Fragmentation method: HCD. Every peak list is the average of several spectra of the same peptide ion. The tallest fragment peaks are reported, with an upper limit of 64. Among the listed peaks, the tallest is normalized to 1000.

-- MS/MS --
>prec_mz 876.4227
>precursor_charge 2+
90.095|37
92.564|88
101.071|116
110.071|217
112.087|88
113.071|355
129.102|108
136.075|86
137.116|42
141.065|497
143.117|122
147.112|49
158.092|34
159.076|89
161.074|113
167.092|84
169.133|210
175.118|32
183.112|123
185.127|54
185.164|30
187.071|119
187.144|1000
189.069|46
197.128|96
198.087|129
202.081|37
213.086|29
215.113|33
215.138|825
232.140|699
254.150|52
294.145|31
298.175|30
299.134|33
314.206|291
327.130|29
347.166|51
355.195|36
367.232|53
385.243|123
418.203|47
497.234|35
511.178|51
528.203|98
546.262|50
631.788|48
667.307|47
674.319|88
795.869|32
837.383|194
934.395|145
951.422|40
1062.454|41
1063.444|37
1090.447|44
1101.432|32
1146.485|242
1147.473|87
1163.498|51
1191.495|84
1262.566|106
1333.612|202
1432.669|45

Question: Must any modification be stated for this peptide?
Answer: Yes, the peptide bears carbamidomethylation on M6.

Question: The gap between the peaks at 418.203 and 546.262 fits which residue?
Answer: The match is glutamine (Q): gap 128.059, residue mass 128.059.

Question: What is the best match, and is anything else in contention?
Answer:
- TLVAVM[+57.0215]ENYQQADGR | high

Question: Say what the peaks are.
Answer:
101.071  immonium Q
112.087  immonium R-NH3
136.075  immonium Y
158.092  y1-NH3
159.076  int AD-CO
175.118  y1
187.071  int AD
187.144  a2
197.128  b2-H2O
215.113  y2-NH3
215.138  b2
232.140  y2
314.206  b3
347.166  y3
367.232  b4-H2O
385.243  b4
418.203  y4
546.262  y5
674.319  y6
837.383  y7
934.395  y8-NH3
951.422  y8
1062.454  y9-H2O
1063.444  y9-NH3